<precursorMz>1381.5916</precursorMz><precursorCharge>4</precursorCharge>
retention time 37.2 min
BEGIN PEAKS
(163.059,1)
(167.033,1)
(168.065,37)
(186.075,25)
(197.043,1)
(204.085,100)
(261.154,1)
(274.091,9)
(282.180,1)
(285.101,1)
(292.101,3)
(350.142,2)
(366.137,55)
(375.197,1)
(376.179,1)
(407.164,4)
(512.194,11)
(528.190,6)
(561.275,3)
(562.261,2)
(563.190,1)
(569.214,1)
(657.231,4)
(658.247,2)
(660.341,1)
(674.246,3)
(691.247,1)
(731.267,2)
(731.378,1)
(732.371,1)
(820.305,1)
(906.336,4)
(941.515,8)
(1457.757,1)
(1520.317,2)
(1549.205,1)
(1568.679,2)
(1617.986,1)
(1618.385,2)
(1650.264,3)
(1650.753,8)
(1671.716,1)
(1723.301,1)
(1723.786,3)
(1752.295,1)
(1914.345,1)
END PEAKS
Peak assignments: none
Likeliest peptide: not identified
Neutral mass: 5522.337 Da

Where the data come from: Digest: trypsin. Fragmented using HCD.